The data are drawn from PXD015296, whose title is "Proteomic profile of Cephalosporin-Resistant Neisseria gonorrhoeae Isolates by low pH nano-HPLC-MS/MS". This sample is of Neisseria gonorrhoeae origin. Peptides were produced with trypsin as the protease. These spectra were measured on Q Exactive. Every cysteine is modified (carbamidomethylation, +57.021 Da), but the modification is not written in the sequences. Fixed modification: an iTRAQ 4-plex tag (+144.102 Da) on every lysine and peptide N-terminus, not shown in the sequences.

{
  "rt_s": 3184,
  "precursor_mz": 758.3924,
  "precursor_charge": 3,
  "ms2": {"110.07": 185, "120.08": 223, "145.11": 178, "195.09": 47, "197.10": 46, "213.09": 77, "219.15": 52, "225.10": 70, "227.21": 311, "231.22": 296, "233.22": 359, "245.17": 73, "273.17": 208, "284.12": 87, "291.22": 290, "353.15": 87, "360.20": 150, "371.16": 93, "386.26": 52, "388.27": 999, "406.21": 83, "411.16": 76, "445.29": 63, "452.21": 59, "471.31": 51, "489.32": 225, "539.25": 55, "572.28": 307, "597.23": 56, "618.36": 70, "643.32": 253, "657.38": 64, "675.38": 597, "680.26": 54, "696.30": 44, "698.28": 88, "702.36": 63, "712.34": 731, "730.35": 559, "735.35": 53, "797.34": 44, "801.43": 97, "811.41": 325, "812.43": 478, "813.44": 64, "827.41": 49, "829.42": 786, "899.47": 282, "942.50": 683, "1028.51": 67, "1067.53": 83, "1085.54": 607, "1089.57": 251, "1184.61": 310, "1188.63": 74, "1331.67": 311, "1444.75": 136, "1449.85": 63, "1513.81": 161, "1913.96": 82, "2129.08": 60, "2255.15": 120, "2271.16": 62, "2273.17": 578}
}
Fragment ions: 110.07 -> immonium H, 120.08 -> immonium F, 145.11 -> tag ion, 195.09 -> HG internal, 197.10 -> SH-CO internal, 213.09 -> PD internal, 225.10 -> SH internal, 245.17 -> a1, 273.17 -> b1, 284.12 -> PDA internal, 291.22 -> y1, 360.20 -> b2, 371.16 -> SPDA internal, 388.27 -> y2, 411.16 -> GESH internal, 471.31 -> y3-H2O, 489.32 -> y3, 572.28 -> b4, 618.36 -> y4, 643.32 -> b5, 675.38 -> y5, 702.36 -> a6, 712.34 -> b6-H2O, 730.35 -> b6, 801.43 -> a7, 811.41 -> b7-H2O, 829.42 -> b7, 899.47 -> y7, 942.50 -> b8, 1028.51 -> y8, 1067.53 -> y9-H2O, 1085.54 -> y9, 1089.57 -> b9, 1184.61 -> y10, 1188.63 -> b10, 1331.67 -> y11, 1444.75 -> y12, 1913.96 -> y17, 2273.17 -> precursor
Rank 1: QSPDASVIFVGESHGETPK
Estimated confidence: near certain
Modified residues: only the fixed ones; Formula: C94[13C]6H157N25[15N]2O33; Cleavages seen: 16 of 18; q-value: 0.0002; Precursor neutral mass: 2272.155 Da